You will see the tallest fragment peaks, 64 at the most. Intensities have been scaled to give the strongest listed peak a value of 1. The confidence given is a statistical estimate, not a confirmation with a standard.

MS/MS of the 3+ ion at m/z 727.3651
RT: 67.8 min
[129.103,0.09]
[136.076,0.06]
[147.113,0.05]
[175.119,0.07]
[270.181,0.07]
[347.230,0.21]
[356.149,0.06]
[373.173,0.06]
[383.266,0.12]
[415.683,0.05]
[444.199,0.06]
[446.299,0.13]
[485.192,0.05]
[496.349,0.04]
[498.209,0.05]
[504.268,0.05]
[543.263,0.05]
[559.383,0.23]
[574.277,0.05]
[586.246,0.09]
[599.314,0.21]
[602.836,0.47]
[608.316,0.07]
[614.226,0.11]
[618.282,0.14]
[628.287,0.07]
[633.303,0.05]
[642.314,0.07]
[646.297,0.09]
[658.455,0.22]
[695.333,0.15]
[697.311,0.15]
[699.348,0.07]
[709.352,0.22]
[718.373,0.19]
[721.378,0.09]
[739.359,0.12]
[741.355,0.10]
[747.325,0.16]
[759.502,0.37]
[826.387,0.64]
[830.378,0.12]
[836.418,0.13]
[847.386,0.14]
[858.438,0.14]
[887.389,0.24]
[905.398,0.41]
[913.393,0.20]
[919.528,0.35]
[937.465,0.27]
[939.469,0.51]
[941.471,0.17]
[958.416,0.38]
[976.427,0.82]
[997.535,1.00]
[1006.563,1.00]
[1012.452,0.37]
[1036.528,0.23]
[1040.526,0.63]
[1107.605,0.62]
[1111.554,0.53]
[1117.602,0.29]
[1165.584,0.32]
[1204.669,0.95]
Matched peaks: 147.113 = y1, 347.230 = y3, 446.299 = y4, 559.383 = y5, 658.455 = y6, 759.502 = y7, 919.528 = y8, 1006.563 = y9, 1107.605 = y10, 1204.669 = y11, 602.836 = y11^2+, 373.173 = b3, 618.282 = b6, 747.325 = b7, 905.398 = b9, 976.427 = b10, 129.103 = y1-18, 356.149 = b3-17, 415.683 = b8-18^2+, 444.199 = b9-18^2+, 958.416 = b10-18
Best hit: DKESGTETGAPTSC(cam)TVLVTVK
Estimated confidence: 0.99
Lower-ranked matches: none in contention
Calculated monoisotopic mass: 2179.0678 Da; Error: +2.6 ppm; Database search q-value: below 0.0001; Observed mass: 2179.073 Da; Order taken from the database: D1-E3, S4-T6, T8-G9, T19-V20
Likely co-fragmented peptide: AGAGSATLSMAYAGAR/2 at m/z 727.86, with 175.119 = y1, 608.316 = y6, 739.359 = y7, 826.387 = y8, 939.469 = y9, 1040.526 = y10, 1111.554 = y11

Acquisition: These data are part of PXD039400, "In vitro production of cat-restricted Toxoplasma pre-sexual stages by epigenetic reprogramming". Species in the dataset: Homo sapiens and Toxoplasma gondii RH. Infected human fibroblasts were lysed in cell lysis buffer. Proteins were stacked on a NuPAGE gel and digested in-gel with trypsin. NanoLC-MS/MS used a 200 cm µPAC column, a 360-min gradient and a Q Exactive HF. The proteins were cleaved with trypsin. MS used: Q Exactive HF.